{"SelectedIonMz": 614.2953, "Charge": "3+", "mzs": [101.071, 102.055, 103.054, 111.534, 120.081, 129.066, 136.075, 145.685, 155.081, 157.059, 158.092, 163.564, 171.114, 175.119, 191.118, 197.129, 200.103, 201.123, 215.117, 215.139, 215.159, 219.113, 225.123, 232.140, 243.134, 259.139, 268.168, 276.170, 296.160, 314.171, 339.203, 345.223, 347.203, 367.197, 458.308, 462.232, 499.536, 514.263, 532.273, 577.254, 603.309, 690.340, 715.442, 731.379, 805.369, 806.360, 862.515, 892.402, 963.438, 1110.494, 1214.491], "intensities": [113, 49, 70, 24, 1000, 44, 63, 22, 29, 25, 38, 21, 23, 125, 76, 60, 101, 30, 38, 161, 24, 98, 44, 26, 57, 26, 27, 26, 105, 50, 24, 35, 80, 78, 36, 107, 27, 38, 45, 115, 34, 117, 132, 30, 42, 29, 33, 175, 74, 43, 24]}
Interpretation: ELAAFAQFASDLDDATR
Estimated confidence: very high
Chemical formula: C80H121N21O29
Monoisotopic mass: 1839.8639 Da
Precursor error: +0.1 ppm
Intensity explained: 78%
Protein match: ATP synthase subunit alpha (atpA, Q0K5M5)
Protein positions: 402-418
Explained peaks:
  101.071 imm. Q
  102.055 a1
  120.081 imm. F
  158.092 y1-NH3
  175.119 y1
  191.118 int AF-CO
  200.103 int AQ
  215.139 a2
  219.113 int AF
  225.123 b2-H2O
  243.134 b2
  259.139 y2-NH3
  276.170 y2
  296.160 b3-H2O
  314.171 b3
  347.203 y3
  367.197 b4-H2O
  462.232 y4
  514.263 b5-H2O
  532.273 b5
  577.254 y5
  603.309 b6
  690.340 y6
  731.379 b7
  805.369 y7
  892.402 y8
  963.438 y9
  1110.494 y10

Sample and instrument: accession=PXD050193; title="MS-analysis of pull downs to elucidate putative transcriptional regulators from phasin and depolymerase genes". Sample: Cupriavidus necator H16. Sample details: strain: Re2058/pCB113 (derived from H16); material: promoter pull-down eluate from crude protein extract; medium: mineral salts medium with canola oil and urea; treatment: promoter DNA pull-down. The protease here was trypsin. The instrument used was Q Exactive HF. Fragments with a clear isotope pattern were recalculated as singly charged ions.